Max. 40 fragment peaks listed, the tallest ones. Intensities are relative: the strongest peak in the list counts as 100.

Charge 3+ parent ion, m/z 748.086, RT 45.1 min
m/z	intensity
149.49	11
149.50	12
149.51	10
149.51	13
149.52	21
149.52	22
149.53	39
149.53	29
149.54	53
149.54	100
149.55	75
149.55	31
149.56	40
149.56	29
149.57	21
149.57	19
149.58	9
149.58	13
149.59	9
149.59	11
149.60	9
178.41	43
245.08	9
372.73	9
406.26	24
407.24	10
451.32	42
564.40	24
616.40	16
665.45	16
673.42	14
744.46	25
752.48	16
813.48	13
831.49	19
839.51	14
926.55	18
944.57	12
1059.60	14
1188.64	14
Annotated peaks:
- b1+, 406.26
- y1+, 451.32
- y2+, 564.40
- b3+, 616.40
- y3+, 665.45
- b4+, 673.42
- b5+, 744.46
- y4+, 752.48
- b6-H2O+, 813.48
- b6+, 831.49
- y5+, 839.51
- y6+, 926.55
- b7+, 944.57
- b8+, 1059.60
- b9+, 1188.64
Match: [+304.2071]-TPLGASLDEQSSSTLK[+304.2071]
Probability: 99%
Monoisotopic mass: 2241.2349 Da | Explained intensity: 30% | Cleavages seen: 14 of 15 | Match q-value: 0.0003 | Protein match: Protein ITPRID2 (ITPRID2, P28290) | Protein positions: 87-102 | Residues the ladder does not order: P2-L3

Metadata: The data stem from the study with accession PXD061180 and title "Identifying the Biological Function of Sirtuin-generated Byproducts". The sample under study is from Homo sapiens. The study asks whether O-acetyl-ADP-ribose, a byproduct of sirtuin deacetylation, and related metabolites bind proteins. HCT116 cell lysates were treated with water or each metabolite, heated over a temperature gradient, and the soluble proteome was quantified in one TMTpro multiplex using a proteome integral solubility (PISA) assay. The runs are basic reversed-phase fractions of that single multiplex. HCT116 NP-40 lysates treated 30 min with 1 mM metabolite or water, heated 48-58 °C, soluble fraction pooled, SP3 trypsin/LysC digestion, TMTpro labelling, basic RP fractionation (12 fractions), nanoLC-MS/MS on Orbitrap Fusion Lumos, HCD MS2. Sample conditions: strain: HCT116; material: cell lysate; extract: soluble fraction after 48-58 °C heat gradient; multiplexed treatments: water control, O-acetyl-ADP-ribose, ADP-ribose, nicotinamide, NAD, AMP (1 mM each). Peptides were produced with trypsin as the protease. Run on Orbitrap Fusion Lumos, fragmented with HCD.